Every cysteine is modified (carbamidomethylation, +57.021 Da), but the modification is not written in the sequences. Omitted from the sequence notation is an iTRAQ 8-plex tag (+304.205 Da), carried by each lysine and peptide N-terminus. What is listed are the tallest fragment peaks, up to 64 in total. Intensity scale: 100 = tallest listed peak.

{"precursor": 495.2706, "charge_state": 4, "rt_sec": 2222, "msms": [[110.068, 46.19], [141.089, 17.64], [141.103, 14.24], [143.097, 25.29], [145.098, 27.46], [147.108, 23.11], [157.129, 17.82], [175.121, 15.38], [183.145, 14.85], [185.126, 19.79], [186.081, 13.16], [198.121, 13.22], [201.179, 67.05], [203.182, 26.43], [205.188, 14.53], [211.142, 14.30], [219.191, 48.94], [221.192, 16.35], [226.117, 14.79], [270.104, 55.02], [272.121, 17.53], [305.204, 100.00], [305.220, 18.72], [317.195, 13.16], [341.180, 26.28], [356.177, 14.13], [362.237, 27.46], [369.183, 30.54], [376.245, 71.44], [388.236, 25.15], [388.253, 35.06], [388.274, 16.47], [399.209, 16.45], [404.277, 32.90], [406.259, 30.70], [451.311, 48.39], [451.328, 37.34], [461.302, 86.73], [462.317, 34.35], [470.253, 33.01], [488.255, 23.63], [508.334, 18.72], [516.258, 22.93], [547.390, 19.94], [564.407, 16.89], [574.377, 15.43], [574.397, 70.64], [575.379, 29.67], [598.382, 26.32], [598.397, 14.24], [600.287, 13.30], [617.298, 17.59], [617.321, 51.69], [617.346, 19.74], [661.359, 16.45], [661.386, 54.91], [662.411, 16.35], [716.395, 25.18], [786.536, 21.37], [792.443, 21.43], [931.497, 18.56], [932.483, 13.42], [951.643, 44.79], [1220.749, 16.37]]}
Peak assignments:
376.245 → b1
661.386 → b4
617.321 → y5
470.253 → y4
716.395 → y6
792.443 → b5
931.497 → y8
399.209 → y3
175.121 → y1
600.287 → y5-NH3
Best match: ALGDMAIANTVFAHSR, 90%
Calculated mass: 1977.0409 Da; Precursor mass error: +6.3 ppm; Matched intensity: 18%; Bond coverage: 9 of 15; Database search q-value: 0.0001; Neutral mass: 1977.053 Da

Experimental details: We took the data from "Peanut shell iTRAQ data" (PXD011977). In terms of species, the sample is from Arachis hypogaea. Conditions of this sample: run type: fraction series; material: shell; extract: high-pH reversed-phase peptide fraction; itraq channels: mixed treatment conditions. Protein digestion was performed with trypsin. Acquired on TripleTOF 5600.